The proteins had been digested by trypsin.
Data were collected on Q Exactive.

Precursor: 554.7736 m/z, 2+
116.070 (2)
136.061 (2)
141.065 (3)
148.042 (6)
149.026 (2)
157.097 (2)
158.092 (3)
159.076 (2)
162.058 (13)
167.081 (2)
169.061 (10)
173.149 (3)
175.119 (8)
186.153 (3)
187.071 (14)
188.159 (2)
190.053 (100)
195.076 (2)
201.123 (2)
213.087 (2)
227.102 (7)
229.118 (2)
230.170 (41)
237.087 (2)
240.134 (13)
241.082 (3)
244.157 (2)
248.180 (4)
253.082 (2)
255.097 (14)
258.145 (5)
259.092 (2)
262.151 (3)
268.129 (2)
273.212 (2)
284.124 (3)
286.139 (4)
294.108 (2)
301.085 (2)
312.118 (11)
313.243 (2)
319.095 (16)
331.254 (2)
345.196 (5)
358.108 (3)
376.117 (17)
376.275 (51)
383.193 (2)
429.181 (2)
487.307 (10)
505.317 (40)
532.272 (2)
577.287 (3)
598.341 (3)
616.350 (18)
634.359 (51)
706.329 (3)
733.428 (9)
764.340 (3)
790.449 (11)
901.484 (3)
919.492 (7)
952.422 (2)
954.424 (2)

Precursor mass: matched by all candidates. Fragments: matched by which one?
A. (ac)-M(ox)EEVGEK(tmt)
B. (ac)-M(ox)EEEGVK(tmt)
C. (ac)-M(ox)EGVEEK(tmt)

C

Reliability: 0.99
Marked peaks:
| m/z | ion |
|---|---|
| 157.097 | internal GV |
| 159.076 | internal EG-CO |
| 162.058 | a(1) |
| 169.061 | internal EG-H2O |
| 187.071 | internal EG |
| 190.053 | b(1) |
| 201.123 | internal VE-CO |
| 229.118 | internal VE |
| 230.170 | cleaved tag |
| 241.082 | internal EE-H2O |
| 255.097 | b(2)-CH4SO |
| 259.092 | internal EE |
| 268.129 | internal EGV-H2O |
| 286.139 | internal EGV |
| 301.085 | b(2)-H2O |
| 312.118 | b(3)-CH4SO |
| 319.095 | b(2) |
| 358.108 | b(3)-H2O |
| 376.117 | b(3) |
| 376.275 | y(1) |
| 487.307 | y(2)-H2O |
| 505.317 | y(2) |
| 616.350 | y(3)-H2O |
| 634.359 | y(3) |
| 733.428 | y(4) |
| 790.449 | y(5) |
| 901.484 | y(6)-H2O |
| 919.492 | y(6) |